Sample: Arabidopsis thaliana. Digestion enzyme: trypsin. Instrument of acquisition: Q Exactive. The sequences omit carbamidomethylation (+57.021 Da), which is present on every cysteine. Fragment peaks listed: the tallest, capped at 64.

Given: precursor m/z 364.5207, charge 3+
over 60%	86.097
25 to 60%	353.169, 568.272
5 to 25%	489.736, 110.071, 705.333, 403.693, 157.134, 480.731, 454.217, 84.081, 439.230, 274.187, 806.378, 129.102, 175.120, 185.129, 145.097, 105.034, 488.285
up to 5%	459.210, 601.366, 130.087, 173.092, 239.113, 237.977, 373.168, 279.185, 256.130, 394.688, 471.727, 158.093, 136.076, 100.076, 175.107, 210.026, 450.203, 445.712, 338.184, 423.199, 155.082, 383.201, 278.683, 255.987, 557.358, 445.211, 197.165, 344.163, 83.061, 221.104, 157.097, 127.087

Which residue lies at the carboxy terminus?
Residue: arginine (R).

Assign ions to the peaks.
175.12 = y1, 338.18 = y2, 439.23 = y3, 568.27 = y4, 705.33 = y5, 353.17 = y5²⁺, 806.38 = y6, 403.69 = y6²⁺, 454.22 = y7²⁺, 489.74 = y8²⁺, 185.13 = b2, 158.09 = y1-NH3, 344.16 = y5-H2O²⁺, 394.69 = y6-H2O²⁺, 445.21 = y7-H2O²⁺, 480.73 = y8-H2O²⁺, 157.13 = a2, 145.10 = int. AT-CO, 155.08 = int. AT-H2O, 173.09 = int. AT, 221.10 = int. TH-H2O, 239.11 = int. TH, 86.10 = L/I immonium, 110.07 = H immonium, 136.08 = Y immonium

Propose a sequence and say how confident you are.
{"IATTHETYR": "99%"}

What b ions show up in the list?
b2.